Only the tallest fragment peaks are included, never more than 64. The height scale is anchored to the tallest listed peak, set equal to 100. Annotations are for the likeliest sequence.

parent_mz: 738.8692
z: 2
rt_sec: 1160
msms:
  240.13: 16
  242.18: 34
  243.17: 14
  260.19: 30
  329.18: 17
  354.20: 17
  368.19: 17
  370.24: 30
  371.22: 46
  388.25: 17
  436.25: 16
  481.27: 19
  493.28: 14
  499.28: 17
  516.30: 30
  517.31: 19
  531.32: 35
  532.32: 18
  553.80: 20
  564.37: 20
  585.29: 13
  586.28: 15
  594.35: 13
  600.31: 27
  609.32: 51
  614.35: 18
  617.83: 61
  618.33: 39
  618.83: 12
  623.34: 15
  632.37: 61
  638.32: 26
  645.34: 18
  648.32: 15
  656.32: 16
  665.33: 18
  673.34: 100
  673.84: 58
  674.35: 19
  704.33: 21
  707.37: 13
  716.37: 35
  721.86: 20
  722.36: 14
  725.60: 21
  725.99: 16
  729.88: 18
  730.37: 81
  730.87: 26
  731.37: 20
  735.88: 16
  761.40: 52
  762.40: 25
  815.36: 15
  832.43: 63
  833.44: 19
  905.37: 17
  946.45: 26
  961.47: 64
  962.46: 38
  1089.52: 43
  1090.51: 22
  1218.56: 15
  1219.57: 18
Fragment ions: 260.19 (y2 +QL); 388.25 (y3 +Q); 516.30 (y4 +Q); 645.34 (y5 +E); 716.37 (y6 +A); 946.45 (y8 +TE); 531.32 (b5); 632.37 (b6 +T); 761.40 (b7 +E); 832.43 (b8 +A); 961.47 (b9 +E); 481.27 (b9(2+)); 1089.52 (b10 +Q); 609.32 (b11(2+) +Q); 673.34 (b12(2+) +Q); 242.18 (y2-H2O); 370.24 (y3-H2O); 371.22 (y3-NH3); 499.28 (y4-NH3); 614.35 (b6-H2O); 815.36 (b8-NH3); 729.88 (parent-H2O(2+)); 762.40 (b7+i); 833.44 (b8+i); 962.46 (b9+i); 1090.51 (b10+i)
Proposed peptides:
1) ALKSMTEAEQQQL [secure]
Mods: none | Chemical formula: C61H105N17O23S | Calculated mass: 1475.7290 Da | Intensity explained: 53% | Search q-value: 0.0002 | Source protein: Creatine kinase B-type (CKB, P12277) | Organism: Homo sapiens | Order not shown by the fragments: A1-M5

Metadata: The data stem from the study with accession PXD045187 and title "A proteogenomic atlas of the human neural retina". Sample source (organism): Homo sapiens. Sample details: material: neural retina; clinical group: healthy (no visual impairment). Proteins were digested with chymotrypsin. Acquisition was done on timsTOF Pro 2. Fragment masses are of low resolution, good to about 0.5 m/z.